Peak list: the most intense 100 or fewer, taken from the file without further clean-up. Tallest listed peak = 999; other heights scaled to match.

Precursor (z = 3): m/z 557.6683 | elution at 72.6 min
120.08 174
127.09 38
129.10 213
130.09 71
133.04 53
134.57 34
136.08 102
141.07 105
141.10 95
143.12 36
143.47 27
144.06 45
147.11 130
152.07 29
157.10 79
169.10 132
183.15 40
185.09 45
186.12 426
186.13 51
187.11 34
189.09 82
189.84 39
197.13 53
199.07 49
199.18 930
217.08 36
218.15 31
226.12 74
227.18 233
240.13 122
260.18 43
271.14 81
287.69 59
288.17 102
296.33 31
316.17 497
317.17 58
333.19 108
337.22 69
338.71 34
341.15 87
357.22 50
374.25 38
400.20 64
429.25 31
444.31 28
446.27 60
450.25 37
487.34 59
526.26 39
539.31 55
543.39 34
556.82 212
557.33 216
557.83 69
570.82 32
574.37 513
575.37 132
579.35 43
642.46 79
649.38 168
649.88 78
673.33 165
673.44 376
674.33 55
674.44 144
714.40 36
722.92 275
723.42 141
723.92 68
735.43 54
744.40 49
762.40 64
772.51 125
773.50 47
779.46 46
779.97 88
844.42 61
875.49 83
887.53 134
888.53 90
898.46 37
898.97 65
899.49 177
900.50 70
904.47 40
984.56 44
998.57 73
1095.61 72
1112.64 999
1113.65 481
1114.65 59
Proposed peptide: LIFK[Carbamidomethyl]PQDVVSIRAK (favoured)
Measured neutral mass: 1669.983 Da
Peak identities:
y10 1112.64
a2 199.18
y5 574.37
y10 13C 1113.65
y6 673.44
y12++ 722.92
b2 227.18
y1-H2O 129.10
b7 899.49
immonium F 120.08
b11++ 649.38
y6 13C 674.44
y12++ 13C 723.42
y8 887.53
internal VS-H2O 169.10
y5 13C 575.37
y1 147.11
y7 772.51
internal FK[Carbamidomethyl] 333.19
y8 13C 888.53
internal PQD 341.15
b11++ 13C 649.88
internal PQ 226.12
b8 998.57
y10-NH3 1095.61
y1-NH3 130.09
y6++ 337.22
y12++ 13C2 723.92
internal IFK[Carbamidomethyl] 446.27
y5++ 287.69
y4 487.34
y10 13C2 1114.65
y3-NH3 357.22
y7 13C 773.50
y13++ 779.46
internal K[Carbamidomethyl]PQD 526.26
b3 374.25
b7++ 450.25
y12-NH3++ 714.40
internal VS 187.11
y2 218.15

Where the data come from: Biological source: Trichoplusia ni. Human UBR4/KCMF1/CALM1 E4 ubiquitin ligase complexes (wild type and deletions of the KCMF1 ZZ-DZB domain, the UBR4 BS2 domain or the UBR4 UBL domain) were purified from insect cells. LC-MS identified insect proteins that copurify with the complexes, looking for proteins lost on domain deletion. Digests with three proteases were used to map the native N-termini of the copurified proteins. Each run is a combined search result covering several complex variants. Proteolysis: trypsin. Fragmentation by HCD; spectra measured on Orbitrap Exploris 480.